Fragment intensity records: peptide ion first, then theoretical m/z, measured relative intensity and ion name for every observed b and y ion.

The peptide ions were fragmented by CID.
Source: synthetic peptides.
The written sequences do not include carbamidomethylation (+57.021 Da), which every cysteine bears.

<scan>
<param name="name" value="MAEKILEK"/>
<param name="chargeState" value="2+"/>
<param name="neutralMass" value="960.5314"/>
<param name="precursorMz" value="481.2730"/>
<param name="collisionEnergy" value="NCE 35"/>
<Mz>147.113 203.085 276.155 315.713 332.127 380.234 389.239 408.220 415.753 460.222 502.324 573.307 630.419 686.391 759.461 815.433 830.498</Mz>
<I>10 26 10 1 16 12 22 2 64 8 30 17 45 26 100 54 69</I>
<annotation>"y1" "b2" "y2" "y5++" "b3" "y6++" "y3" "b7++" "y7++" "b4" "y4" "b5" "y5" "b6" "y6" "b7" "y7"</annotation>
</scan>

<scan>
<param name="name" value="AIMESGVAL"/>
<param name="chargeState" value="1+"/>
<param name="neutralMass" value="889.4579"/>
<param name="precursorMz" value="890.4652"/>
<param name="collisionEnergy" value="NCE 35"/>
<Mz>445.212 446.261 532.244 575.304 589.265 688.333 706.344 759.371</Mz>
<I>3 4 4 15 11 100 7 88</I>
<annotation>"b4" "y5" "b5" "y6" "b6" "b7" "y7" "b8"</annotation>
</scan>

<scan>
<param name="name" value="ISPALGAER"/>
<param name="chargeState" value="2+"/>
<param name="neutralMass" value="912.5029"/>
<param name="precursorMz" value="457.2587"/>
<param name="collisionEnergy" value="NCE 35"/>
<Mz>201.123 357.201 369.213 375.199 400.717 432.220 482.297 539.319 545.304 713.394 800.426</Mz>
<I>6 100 1 1 2 7 5 2 2 22 1</I>
<annotation>"b2" "y7++" "b4" "y3" "y8++" "y4" "b5" "b6" "y5" "y7" "y8"</annotation>
</scan>

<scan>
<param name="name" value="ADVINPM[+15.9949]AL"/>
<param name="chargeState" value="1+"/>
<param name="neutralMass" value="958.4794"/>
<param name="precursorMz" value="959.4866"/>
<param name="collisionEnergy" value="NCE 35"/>
<Mz>350.174 447.227 513.267 561.270 674.354 757.355 773.423 828.392</Mz>
<I>3 100 3 31 8 10 3 63</I>
<annotation>"y3" "y4" "b5" "y5" "y6" "b7" "y7" "b8"</annotation>
</scan>

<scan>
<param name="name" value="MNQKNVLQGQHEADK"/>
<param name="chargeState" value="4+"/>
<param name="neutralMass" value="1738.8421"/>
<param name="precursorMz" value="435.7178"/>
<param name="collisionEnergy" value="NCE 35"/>
<Mz>147.113 243.117 246.091 300.143 304.811 333.177 342.505 358.181 374.149 375.528 392.683 413.542 414.723 426.884 456.241 456.712 462.219 469.898 478.753 493.577 498.927 502.244 513.254 531.919 536.941 562.788 599.278 616.287 619.810 683.857 715.356 784.358</Mz>
<I>2 1 3 3 2 2 6 8 2 1 14 3 7 12 2 27 2 3 2 14 17 3 31 24 100 5 3 3 6 1 6 3</I>
<annotation>"y1" "y6+++" "b2" "y5++" "y8+++" "y3" "y9+++" "b6++" "b3" "y10+++" "y7++" "y11+++" "b7++" "b11+++" "y12+++" "y8++" "y4" "b12+++" "b8++" "b13+++" "y13+++" "b4" "y9++" "b14+++" "y14+++" "y10++" "y5" "b5" "y11++" "y12++" "b6" "y7"</annotation>
</scan>